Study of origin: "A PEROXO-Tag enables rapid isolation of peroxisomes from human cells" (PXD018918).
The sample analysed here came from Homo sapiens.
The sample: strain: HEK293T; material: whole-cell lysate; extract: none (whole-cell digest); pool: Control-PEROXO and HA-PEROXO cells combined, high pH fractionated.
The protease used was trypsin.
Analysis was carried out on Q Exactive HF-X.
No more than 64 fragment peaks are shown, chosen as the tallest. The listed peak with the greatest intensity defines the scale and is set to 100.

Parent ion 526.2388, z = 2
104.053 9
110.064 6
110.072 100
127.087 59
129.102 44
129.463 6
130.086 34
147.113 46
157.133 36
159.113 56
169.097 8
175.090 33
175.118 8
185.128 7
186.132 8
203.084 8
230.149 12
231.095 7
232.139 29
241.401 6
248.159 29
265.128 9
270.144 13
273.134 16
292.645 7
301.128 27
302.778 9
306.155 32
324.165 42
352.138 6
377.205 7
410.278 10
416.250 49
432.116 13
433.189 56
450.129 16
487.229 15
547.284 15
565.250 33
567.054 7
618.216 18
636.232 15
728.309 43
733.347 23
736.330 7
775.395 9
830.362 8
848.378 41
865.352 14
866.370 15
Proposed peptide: SVHYC(mmts)PATK 99%
Modified residues: methylthio (MMTS) blocking on C5
Chemical formula: C45H70N12O13S2
Mass error: +0.4 ppm
Share of listed intensity explained: 63%
Bond coverage: 6 of 8
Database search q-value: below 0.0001
Protein: DNA replication licensing factor MCM3 (MCM3, P25205)
Protein positions: 144-152
Observed mass: 1050.463 Da
Peak labels: y(1) = 147.113, y(2) = 248.159, y(4) = 416.250, y(5) = 565.250, y(6) = 728.309, y(7) 2+ = 433.189, b(3) = 324.165, b(4) = 487.229, b(5) = 636.232, y(1)-H2O = 129.102, y(1)-NH3 = 130.086, y(2)-H2O = 230.149, b(2)-H2O = 169.097, b(3)-H2O = 306.155, b(5)-H2O = 618.216, a(2) = 159.113, int PAT = 270.144, int HY-CO = 273.134, int HY = 301.128, int HYC(mmts) = 450.129, H immonium = 110.072